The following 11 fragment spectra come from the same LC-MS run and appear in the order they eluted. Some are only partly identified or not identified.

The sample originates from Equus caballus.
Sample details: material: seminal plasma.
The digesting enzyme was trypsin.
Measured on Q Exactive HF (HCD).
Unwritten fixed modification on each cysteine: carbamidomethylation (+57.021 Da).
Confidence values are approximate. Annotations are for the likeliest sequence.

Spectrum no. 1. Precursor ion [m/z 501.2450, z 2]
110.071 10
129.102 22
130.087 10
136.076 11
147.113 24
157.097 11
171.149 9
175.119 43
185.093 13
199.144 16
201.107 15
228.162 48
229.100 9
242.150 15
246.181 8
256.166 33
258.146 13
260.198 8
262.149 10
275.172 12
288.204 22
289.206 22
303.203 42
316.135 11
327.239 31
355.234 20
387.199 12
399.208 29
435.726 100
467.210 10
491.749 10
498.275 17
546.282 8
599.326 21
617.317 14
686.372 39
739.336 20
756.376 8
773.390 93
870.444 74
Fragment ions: 175.119 -> y1 +R, 399.208 -> y3 +SH, 498.275 -> y4 +V, 599.326 -> y5 +T, 773.390 -> y7 +SS, 387.199 -> y7^2, 870.444 -> y8 +P, 435.726 -> y8^2, 229.100 -> b2 +MP, 316.135 -> b3 +S, 201.107 -> a2, 157.097 -> int(PS-CO), 185.093 -> int(PS), 110.071 -> H immonium
ID: MPSSTVSHR, very strong

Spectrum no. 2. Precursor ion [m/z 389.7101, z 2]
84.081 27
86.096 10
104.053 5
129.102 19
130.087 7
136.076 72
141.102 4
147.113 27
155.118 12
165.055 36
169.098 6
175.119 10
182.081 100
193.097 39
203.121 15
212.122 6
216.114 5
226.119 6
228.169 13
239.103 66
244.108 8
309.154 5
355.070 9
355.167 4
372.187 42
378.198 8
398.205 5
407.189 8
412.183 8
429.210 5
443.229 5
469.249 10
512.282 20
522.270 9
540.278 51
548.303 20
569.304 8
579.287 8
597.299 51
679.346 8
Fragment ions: 147.113 -> y1 +K, 378.198 -> y4 +SGS, 548.303 -> y6 +AV, 679.346 -> y7 +M, 129.102 -> y1-H2O, 130.087 -> y1-NH3, 203.121 -> a2, 84.081 -> K-NH3 immonium, 104.053 -> M immonium
ID: VMAVSGSK, strong

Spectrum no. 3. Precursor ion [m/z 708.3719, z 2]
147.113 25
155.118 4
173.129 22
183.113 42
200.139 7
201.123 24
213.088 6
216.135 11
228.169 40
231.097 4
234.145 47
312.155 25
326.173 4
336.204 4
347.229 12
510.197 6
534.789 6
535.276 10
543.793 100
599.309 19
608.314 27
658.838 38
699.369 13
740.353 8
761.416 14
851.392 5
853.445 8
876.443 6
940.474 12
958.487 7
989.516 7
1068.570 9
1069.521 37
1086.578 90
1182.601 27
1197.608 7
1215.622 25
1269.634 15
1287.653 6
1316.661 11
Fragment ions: 147.113 -> y1 +K, 234.145 -> y2 +S, 347.229 -> y3 +I, 761.416 -> y6 +REE, 876.443 -> y7 +D, 1086.578 -> y9 +PL, 543.793 -> y9^2, 1215.622 -> y10 +E, 608.314 -> y10^2, 1316.661 -> y11 +T, 658.838 -> y11^2, 201.123 -> b2 +VT, 940.474 -> b8, 1069.521 -> b9 +E, 1182.601 -> b10 +I, 1269.634 -> b11 +S, 216.135 -> y2-H2O, 1068.570 -> y9-H2O, 534.789 -> y9-H2O^2, 535.276 -> y9-NH3^2, 1197.608 -> y10-H2O, 599.309 -> y10-H2O^2, 183.113 -> b2-H2O, 312.155 -> b3-H2O, 173.129 -> a2, 699.369 -> p-H2O^2, 213.088 -> int(TE-H2O), 231.097 -> int(TE), 326.173 -> int(PLD), 740.353 -> int(PLDREE)
ID: VTEPLDREEISK, very strong

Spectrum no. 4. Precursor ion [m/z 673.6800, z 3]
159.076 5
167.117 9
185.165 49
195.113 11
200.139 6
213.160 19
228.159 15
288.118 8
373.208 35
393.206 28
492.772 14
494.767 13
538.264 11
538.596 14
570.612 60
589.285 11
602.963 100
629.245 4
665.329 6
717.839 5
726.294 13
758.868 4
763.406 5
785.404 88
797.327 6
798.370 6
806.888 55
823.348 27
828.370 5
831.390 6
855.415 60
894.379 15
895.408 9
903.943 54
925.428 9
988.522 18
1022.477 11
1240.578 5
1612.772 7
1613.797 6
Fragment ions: 373.208 -> y3 +PEK, 589.285 -> y5 +SE, 785.404 -> y7 +PV, 393.206 -> y7^2, 492.772 -> y9^2 +AK, 665.329 -> y12^2 +TED, 1612.772 -> y15 +PGE, 806.888 -> y15^2, 855.415 -> y16^2 +P, 570.612 -> y16^3, 903.943 -> y17^2 +P, 602.963 -> y17^3, 213.160 -> b2 +VI, 798.370 -> y15-NH3^2, 185.165 -> a2, 167.117 -> int(PP-CO), 195.113 -> int(PP), 200.139 -> int(AK), 288.118 -> int(GET), 629.245 -> int(PGETED)
ID: VIPPPGETEDAKPVSEPEK, strong

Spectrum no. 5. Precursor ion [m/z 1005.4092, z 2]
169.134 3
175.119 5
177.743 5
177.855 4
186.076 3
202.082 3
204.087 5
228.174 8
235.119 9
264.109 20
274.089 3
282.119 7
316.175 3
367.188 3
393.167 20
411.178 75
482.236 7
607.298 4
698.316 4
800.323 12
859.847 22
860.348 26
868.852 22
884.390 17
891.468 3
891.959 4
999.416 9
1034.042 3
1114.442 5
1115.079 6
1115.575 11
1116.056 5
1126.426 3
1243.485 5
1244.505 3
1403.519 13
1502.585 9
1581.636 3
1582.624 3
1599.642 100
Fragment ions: 175.119 -> y1 +R, 482.236 -> y4 +SYG, 698.316 -> y6 +SE, 884.390 -> y7 +W, 999.416 -> y8 +D, 1114.442 -> y9 +D, 1243.485 -> y10 +E, 1403.519 -> y11 +C, 1502.585 -> y12 +V, 1599.642 -> y13 +P, 800.323 -> y13^2, 868.852 -> y14^2 +H, 411.178 -> b3 +SWH, 607.298 -> b5 +PV, 1126.426 -> b9, 1581.636 -> y13-H2O, 1582.624 -> y13-NH3, 859.847 -> y14-H2O^2, 393.167 -> b3-H2O, 235.119 -> int(HP), 860.348 -> y14-H2O^2 iso1
ID: SWHPVCEDDWSESYGR, very strong

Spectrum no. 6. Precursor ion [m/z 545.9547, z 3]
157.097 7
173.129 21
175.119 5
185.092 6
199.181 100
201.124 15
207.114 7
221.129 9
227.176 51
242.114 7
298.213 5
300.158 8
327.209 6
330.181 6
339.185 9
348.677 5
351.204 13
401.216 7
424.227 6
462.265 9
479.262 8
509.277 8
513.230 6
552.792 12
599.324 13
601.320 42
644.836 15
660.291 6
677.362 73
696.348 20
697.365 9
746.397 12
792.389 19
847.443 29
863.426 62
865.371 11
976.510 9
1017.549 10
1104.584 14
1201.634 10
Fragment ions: 175.119 -> y1 +R, 462.265 -> y4 +SVT, 599.324 -> y5 +H, 746.397 -> y6 +F, 847.443 -> y7 +T, 424.227 -> y7^2, 1017.549 -> y9 +GI, 509.277 -> y9^2, 1104.584 -> y10 +S, 552.792 -> y10^2, 1201.634 -> y11 +P, 601.320 -> y11^2, 644.836 -> y12^2 +S, 201.124 -> b2 +VT, 330.181 -> b3-H2O, 173.129 -> a2, 242.114 -> int(PSG)
ID: VTFSPSGITFHSVTR, very strong
Apparently also in the isolation window: LLADPTGAFGK, charge 2, m/z 545.30; its peaks: 227.176 -> b2, 298.213 -> b3, 351.204 -> y3, 479.262 -> y5, 677.362 -> y7, 792.389 -> y8, 863.426 -> y9, 976.510 -> y10

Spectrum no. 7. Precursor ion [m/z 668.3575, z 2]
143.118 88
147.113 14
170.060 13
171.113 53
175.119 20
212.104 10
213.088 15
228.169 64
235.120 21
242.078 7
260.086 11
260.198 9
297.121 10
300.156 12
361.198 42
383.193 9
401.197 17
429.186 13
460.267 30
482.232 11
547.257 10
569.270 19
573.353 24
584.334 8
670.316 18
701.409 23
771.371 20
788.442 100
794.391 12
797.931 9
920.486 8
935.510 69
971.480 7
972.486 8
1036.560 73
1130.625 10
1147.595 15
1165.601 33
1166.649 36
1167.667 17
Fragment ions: 175.119 -> y1 +R, 361.198 -> y2 +W, 460.267 -> y3 +V, 573.353 -> y4 +L, 701.409 -> y5 +Q, 788.442 -> y6 +S, 935.510 -> y7 +F, 1036.560 -> y8 +T, 1165.601 -> y9 +E, 171.113 -> b2 +GL, 300.156 -> b3 +E, 1147.595 -> y9-H2O, 383.193 -> b4-H2O, 143.118 -> a2
ID: GLETFSQLVWR, very strong

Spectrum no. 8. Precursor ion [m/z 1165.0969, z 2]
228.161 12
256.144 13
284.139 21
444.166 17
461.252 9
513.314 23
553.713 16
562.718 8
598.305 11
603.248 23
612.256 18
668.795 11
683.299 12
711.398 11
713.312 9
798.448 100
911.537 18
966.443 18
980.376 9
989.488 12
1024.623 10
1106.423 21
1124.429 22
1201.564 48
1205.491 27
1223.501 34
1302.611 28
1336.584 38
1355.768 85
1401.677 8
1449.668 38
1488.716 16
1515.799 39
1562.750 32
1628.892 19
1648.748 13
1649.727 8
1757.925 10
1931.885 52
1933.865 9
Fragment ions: 513.314 -> y5, 798.448 -> y8 +PST, 911.537 -> y9 +L, 1024.623 -> y10 +L, 1355.768 -> y13 +PSF, 1515.799 -> y14 +C, 1628.892 -> y15 +L, 1757.925 -> y16 +E, 683.299 -> b6-H2O
ID: ESLNQELCPSFLLPSTPALGR, strong
Apparently also in the isolation window: TYHTCTTDGSVLLIPWCSVTPDYDLHGAWK, charge 3, m/z 1165.21; its peaks: 461.252 -> y4, 711.398 -> y6, 980.376 -> b8, 989.488 -> y8, 1124.429 -> b10, 1201.564 -> y10, 1223.501 -> b11, 1302.611 -> y11, 1336.584 -> b12, 1401.677 -> y12, 1449.668 -> b13, 1488.716 -> y13, 1562.750 -> b14, 1648.748 -> y14, 1931.885 -> y16

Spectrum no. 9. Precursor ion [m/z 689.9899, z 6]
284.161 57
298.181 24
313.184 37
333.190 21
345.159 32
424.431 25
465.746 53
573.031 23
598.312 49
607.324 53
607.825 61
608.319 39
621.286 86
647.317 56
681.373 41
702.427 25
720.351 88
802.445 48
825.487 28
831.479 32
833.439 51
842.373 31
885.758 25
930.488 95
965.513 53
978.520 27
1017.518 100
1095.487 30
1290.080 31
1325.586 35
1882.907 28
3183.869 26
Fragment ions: 333.190 -> y2 +WK, 621.286 -> y4 +CQ, 720.351 -> y5 +V, 833.439 -> y6 +L, 930.488 -> y7 +P, 465.746 -> y7^2, 1017.518 -> y8 +S, 607.324 -> y10^2 +PV, 345.159 -> b3 +ACL, 598.312 -> y10-H2O^2, 284.161 -> int(PVS), 607.825 -> y10^2 iso1
ID: ACLWDNSYLKPMEYSHFYNTGACIPVSPLVCQWK, weak

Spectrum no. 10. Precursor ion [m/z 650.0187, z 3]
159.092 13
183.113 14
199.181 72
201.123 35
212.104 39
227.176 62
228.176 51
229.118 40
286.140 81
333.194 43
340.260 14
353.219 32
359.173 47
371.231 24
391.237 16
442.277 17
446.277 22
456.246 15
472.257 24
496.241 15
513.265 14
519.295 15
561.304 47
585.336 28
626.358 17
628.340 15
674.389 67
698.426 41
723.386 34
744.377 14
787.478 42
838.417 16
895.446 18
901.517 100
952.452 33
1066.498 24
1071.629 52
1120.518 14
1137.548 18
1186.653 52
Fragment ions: 391.237 -> y3 +MIK, 519.295 -> y4 +Q, 723.386 -> y6 +GF, 838.417 -> y7 +D, 895.446 -> y8 +G, 952.452 -> y9 +G, 1066.498 -> y10 +N, 1137.548 -> y11 +A, 227.176 -> b2 +LI, 340.260 -> b3 +L, 698.426 -> b6 +PNF, 1120.518 -> y11-NH3, 199.181 -> a2, 359.173 -> int(PNF), 472.257 -> int(LPNF)
ID: LILPNFLANGGDGFQMIK, very strong
Apparently also in the isolation window: LDGLNLIDIWK, charge 2, m/z 650.37; its peaks: 229.118 -> b2, 286.140 -> b3, 333.194 -> y2, 446.277 -> y3, 513.265 -> b5, 561.304 -> y4, 674.389 -> y5, 901.517 -> y7, 1186.653 -> y10

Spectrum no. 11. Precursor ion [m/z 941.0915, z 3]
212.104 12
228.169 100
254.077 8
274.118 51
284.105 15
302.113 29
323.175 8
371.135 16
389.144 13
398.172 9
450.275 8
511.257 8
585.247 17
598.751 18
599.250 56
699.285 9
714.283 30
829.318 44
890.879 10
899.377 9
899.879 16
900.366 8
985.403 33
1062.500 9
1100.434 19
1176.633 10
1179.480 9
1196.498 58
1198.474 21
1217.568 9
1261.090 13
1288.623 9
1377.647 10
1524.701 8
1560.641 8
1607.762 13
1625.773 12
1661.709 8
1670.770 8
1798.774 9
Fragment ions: 585.247 -> y4, 714.283 -> y5 +E, 829.318 -> y6 +D, 985.403 -> y8 +GV, 1196.498 -> y10 +PN, 598.751 -> y10^2, 899.377 -> y15^2, 302.113 -> b2 +DW, 389.144 -> b3 +S, 699.285 -> b5 +FY, 1377.647 -> b11, 1524.701 -> b12 +F, 1625.773 -> b13 +T, 1179.480 -> y10-NH3, 890.879 -> y15-NH3^2, 284.105 -> b2-H2O, 371.135 -> b3-H2O, 1607.762 -> b13-H2O, 274.118 -> a2, 212.104 -> int(PN), 398.172 -> int(SFY), 511.257 -> int(SFYL), 899.879 -> y15^2 iso1
ID: DWSFYLLVHTDFTPNGVDEYSCR, very strong